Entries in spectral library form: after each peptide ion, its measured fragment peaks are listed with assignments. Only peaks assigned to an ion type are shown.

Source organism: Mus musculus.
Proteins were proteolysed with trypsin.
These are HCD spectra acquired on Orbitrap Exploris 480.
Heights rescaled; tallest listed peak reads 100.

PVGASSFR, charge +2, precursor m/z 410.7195
624.310 [100%] y6
169.134 [63%] a2
723.379 [40%] y7
197.129 [14%] b2
496.252 [6%] y4
567.289 [5%] y5
175.119 [4%] y1
254.150 [4%] b3
607.287 [3%] y6-NH3
305.161 [2%] y2-NH3
297.193 [1%] a4
325.188 [1%] b4
392.193 [1%] y3-NH3
705.374 [1%] y7-H2O
158.092 [1%] y1-NH3
Confidence in the match: secure, 99%

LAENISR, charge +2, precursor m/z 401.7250
618.321 [100%] y5
689.359 [90%] y6
157.134 [55%] a2
185.128 [38%] b2
175.119 [31%] y1
489.279 [28%] y4
262.151 [16%] y2
375.231 [9%] y3
173.092 [5%] internal AE-CO
201.087 [4%] internal AE
228.135 [4%] internal NI
244.093 [3%] internal EN
672.328 [3%] y6-NH3
158.093 [3%] y1-NH3
671.344 [3%] y6-H2O
Confidence in the match: secure, 99%

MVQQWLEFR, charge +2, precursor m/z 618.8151
203.121 [100%] a2
1006.511 [86%] y7
750.394 [73%] y5
878.452 [73%] y6
494.753 [46%] y7-H2O^2
322.187 [42%] y2
564.313 [42%] y4
451.230 [31%] y3
989.487 [31%] y7-NH3
231.116 [28%] b2
175.119 [23%] y1
159.091 [20%] imm W
359.176 [17%] b3
861.433 [15%] y6-NH3
120.081 [14%] imm F
1105.588 [14%] y8
257.125 [14%] internal QQ
228.136 [8%] internal VQ
860.447 [7%] y6-H2O
487.236 [7%] b4
Confidence in the match: secure, 99%